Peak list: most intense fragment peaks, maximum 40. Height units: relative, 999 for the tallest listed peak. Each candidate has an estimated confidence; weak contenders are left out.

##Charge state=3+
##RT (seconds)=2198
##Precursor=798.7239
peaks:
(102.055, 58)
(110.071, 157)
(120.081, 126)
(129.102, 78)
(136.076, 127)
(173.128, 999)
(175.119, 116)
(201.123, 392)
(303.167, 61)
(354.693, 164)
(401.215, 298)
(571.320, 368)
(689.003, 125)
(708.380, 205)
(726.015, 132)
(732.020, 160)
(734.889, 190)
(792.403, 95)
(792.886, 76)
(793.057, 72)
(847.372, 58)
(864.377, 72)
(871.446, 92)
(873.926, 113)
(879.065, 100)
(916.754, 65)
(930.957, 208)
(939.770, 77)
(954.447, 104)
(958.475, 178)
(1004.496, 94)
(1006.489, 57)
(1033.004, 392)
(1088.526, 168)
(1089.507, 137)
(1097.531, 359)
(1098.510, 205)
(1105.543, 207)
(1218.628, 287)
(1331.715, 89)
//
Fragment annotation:
y1	175.119
y3	401.215
y5	571.320
y6	708.380
y6 2+	354.693
y7	871.446
y8	958.475
y9	1105.543
y10	1218.628
y11	1331.715
y12 2+	734.889
y13 2+	792.403
y14 2+	873.926
y15 2+	930.957
y16 2+	1004.496
y17 2+	1033.004
y17 3+	689.003
y18 2+	1097.531
y18 3+	732.020
b2	201.123
y9-NH3	1088.526
a2	173.128
Imm-E	102.055
Imm-H	110.071
Imm-F	120.081
Imm-Y	136.076
Proposed sequence: SLEGFNYDHILFSYHGIPER
Probability: 99%
Alternatives: none
Modifications: none | Error: +2.4 ppm | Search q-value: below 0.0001 | Protein: Ferrochelatase (hemH, F0R9N5) | Taxon: Cellulophaga lytica | Measured neutral mass: 2393.150 Da | Order not fixed by the main ion series: S1-L2, G16-I17, P18-E19

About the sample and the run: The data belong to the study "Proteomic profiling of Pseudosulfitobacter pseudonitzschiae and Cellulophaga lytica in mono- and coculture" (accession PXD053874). The study covers Cellulophaga lytica and Pseudosulfitobacter pseudonitzschiae. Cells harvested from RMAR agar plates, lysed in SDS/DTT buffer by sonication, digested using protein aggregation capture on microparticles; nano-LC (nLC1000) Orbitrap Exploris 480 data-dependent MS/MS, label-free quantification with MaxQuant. Recorded for this sample: material: cells from agar colonies; medium: RMAR agar (1.2% agar). Proteins were subjected to digestion with trypsin. The instrument was Orbitrap Exploris 480, and the fragmentation method was HCD.